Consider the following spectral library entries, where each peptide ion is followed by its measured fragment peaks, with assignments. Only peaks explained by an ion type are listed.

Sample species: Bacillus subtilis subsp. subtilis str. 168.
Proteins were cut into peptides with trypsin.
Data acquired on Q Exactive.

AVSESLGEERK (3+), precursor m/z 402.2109
m=129.103 i=283 <y1-18>
m=143.118 i=10000 <a2>
m=171.113 i=1824 <b2>
m=286.104 i=1315 <int SES-18>
m=303.214 i=500 <y2>
m=304.116 i=1613 <int SES>
m=309.664 i=533 <y5(2+)>
m=366.204 i=401 <y6(2+)>
m=432.260 i=770 <y3>
m=465.238 i=357 <y8-18(2+)>
m=474.245 i=477 <y8(2+)>
m=561.301 i=383 <y4>
m=618.321 i=5025 <y5>
m=731.406 i=1464 <y6>
m=818.440 i=5611 <y7>
m=1016.498 i=422 <y9-18>
m=1034.516 i=3669 <y9>
P(correct): 99%